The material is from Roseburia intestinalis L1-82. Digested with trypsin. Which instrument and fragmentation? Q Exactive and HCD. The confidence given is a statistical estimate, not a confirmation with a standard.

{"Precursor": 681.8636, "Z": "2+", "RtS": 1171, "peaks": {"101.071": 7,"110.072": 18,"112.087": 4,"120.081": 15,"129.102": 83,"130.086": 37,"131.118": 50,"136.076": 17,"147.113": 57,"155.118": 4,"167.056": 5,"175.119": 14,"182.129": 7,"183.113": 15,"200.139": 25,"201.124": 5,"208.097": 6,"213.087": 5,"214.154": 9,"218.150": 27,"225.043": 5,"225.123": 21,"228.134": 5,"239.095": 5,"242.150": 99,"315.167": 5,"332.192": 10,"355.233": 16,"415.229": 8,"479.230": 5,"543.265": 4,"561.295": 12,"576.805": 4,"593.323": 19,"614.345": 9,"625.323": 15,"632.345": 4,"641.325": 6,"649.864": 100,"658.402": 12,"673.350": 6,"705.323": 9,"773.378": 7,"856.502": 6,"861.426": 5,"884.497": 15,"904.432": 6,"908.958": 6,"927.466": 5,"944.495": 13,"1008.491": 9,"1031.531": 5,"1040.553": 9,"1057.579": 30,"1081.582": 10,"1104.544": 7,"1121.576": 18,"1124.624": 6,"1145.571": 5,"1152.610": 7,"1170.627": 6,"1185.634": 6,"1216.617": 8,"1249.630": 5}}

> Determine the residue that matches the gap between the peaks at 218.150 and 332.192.
With a residue mass of 114.043, asparagine (N) matches the gap of 114.042.

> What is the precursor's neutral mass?
Take the m/z, subtract 1.00728, multiply what remains by 2, and you get 1361.713 Da.

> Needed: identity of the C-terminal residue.
K = lysine.

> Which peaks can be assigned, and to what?
ion	m/z
y1	147.113
y2	218.150
y3	332.192
y4	479.230
y6	705.323
y7	861.426
y8	1008.491
y9	1121.576
y9++	561.295
y10	1249.630
y10++	625.323
b2	242.150
b3	355.233
b5	658.402
b7	884.497
b8	1031.531
b9	1145.571
b10	1216.617
y1-H2O	129.102
y1-NH3	130.086
y2-H2O	200.139
y2-NH3	201.124
y3-NH3	315.167
y4-CH4SO	415.229
y6-CH4SO	641.325
y8-CH4SO	944.495
y9-CH4SO	1057.579
y9-NH3	1104.544
y10-CH4SO	1185.634
y10-CH4SO++	593.323
b2-NH3	225.123
b9-CH4SO	1081.582
b10-CH4SO	1152.610
a2	214.154
a7	856.502
p-CH4SO++	649.864
p-NH3++	673.350
imm(Q)	101.071
imm(R-NH3)	112.087
imm(F)	120.081

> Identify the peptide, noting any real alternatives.
1) IQLFRPEM[Oxidation]NAK, probability 0.99

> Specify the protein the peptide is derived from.
branched-chain-amino-acid transaminase (ilvE, C7GDU3), residues 114 to 124 (not unique: other genes encoding it, 1).

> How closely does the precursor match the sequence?
theoretical_mz=681.8636; error=+0.1 ppm.

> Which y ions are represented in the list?
y1, y2, y3, y4, y6, y7, y8, y9 and y10.

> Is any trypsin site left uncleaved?
No missed sites.